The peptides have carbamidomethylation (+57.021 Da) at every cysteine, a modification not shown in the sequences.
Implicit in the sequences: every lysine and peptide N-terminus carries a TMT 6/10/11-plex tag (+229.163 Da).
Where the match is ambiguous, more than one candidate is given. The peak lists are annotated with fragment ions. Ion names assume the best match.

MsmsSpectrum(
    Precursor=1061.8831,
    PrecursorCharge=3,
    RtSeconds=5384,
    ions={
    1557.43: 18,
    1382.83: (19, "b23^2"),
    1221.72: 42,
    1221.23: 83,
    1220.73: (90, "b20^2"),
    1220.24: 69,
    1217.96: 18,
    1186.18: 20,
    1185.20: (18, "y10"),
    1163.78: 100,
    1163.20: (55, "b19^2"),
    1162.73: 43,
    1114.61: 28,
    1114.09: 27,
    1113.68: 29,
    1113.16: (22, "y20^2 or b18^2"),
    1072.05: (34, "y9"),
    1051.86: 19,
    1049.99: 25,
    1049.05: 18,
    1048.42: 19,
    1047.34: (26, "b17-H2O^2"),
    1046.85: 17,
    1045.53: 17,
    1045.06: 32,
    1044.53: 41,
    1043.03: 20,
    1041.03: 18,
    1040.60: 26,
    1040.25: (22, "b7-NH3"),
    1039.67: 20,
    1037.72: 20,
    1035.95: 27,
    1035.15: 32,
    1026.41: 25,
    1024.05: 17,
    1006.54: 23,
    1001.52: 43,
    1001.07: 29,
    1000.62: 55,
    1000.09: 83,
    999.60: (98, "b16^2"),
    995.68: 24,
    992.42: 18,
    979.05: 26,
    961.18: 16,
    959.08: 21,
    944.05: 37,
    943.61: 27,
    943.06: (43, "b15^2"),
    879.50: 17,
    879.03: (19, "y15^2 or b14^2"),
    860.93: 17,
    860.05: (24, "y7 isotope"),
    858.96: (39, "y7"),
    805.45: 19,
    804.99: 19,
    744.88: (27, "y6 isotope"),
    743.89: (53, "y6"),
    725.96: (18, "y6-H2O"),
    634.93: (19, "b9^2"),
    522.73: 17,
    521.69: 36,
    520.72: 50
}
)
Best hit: REEEANVVLTGTVEEILNVDPVQHTY, low, 40%
Precursor neutral mass: 3182.627 Da

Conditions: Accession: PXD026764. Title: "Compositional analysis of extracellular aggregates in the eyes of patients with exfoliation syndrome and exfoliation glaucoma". The sample material stems from Homo sapiens. Proteins were cut into peptides with trypsin. The instrument in this experiment was Orbitrap Fusion; ions were fragmented by CID. Fragment masses are of low resolution, good to about 0.5 m/z.